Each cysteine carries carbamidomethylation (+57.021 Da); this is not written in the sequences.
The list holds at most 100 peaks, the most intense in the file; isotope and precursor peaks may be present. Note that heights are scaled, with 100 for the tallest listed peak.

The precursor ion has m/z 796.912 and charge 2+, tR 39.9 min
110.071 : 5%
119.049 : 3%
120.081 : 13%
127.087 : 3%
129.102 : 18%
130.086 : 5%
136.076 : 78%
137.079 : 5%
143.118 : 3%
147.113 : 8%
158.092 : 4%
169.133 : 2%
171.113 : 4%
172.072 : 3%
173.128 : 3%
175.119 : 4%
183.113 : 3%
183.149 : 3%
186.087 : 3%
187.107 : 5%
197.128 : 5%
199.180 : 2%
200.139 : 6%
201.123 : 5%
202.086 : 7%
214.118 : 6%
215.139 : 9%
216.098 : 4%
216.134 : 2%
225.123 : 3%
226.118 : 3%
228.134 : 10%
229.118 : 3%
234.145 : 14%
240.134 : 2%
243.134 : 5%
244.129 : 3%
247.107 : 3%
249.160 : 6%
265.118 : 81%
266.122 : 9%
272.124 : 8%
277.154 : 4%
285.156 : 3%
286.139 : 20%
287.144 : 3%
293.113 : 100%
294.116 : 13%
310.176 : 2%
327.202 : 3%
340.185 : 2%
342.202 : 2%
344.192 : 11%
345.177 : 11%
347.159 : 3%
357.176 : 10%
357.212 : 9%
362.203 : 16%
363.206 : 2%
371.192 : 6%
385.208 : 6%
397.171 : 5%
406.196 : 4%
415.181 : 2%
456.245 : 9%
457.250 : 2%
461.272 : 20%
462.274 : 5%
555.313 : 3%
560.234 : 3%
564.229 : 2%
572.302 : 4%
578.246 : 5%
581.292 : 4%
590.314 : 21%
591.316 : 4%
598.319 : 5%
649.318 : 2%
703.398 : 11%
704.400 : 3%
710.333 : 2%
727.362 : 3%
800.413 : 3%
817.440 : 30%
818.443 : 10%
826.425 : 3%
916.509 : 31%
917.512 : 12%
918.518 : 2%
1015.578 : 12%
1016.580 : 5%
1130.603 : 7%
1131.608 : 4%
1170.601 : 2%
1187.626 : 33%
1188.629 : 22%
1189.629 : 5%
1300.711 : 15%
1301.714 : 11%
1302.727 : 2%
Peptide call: YEIGDVVNIEVQSK - high
Modified residues: none
Chemical formula: C70H113N17O25
Calculated monoisotopic mass: 1591.8094 Da
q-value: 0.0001
From protein: Transcription termination/antitermination protein NusA (nusA, C7GDL0)
Explained peaks: 147.113 -> y1; 234.145 -> y2; 362.203 -> y3; 461.272 -> y4; 590.314 -> y5; 703.398 -> y6; 817.440 -> y7; 916.509 -> y8; 1015.578 -> y9; 1130.603 -> y10; 1187.626 -> y11; 1300.711 -> y12; 293.113 -> b2; 406.196 -> b3; 578.246 -> b5; 129.102 -> y1-H2O; 130.086 -> y1-NH3; 216.134 -> y2-H2O; 344.192 -> y3-H2O; 345.177 -> y3-NH3; 572.302 -> y5-H2O; 800.413 -> y7-NH3; 1170.601 -> y11-NH3; 560.234 -> b5-H2O; 265.118 -> a2; 143.118 -> IG-CO internal; 171.113 -> IG internal; 200.139 -> NI-CO internal; 201.123 -> EV-CO internal; 214.118 -> VN internal; 215.139 -> EI-CO internal; 216.098 -> QS internal; 225.123 -> EI-H2O internal; 228.134 -> NI internal; 229.118 -> EV internal; 243.134 -> EI internal; 272.124 -> GDV internal; 286.139 -> IGD internal; 327.202 -> VNI internal; 342.202 -> IEV internal; 357.176 -> NIE internal; 371.192 -> GDVV internal; 385.208 -> IGDV internal; 415.181 -> EIGD internal; 456.245 -> VNIE internal; 136.076 -> immonium Y; 137.079 -> immonium Y+i; 266.122 -> a2+i; 287.144 -> IGD internal+i; 294.116 -> b2+i; 363.206 -> y3+i; 457.250 -> VNIE internal+i; 462.274 -> y4+i; 591.316 -> y5+i; 704.400 -> y6+i; 818.443 -> y7+i; 917.512 -> y8+i; 918.518 -> y8+2i; 1016.580 -> y9+i; 1131.608 -> y10+i; 1188.629 -> y11+i; 1189.629 -> y11+2i; 1301.714 -> y12+i; 1302.727 -> y12+2i

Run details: organism=Roseburia intestinalis L1-82. Experimental condition: strain: L1-82; genome: PRJNA30005; medium: YCFA with 0.5% glucose; time: mid-exponential phase. The sample was digested using trypsin. The spectra come from Q Exactive, and fragmentation was by HCD.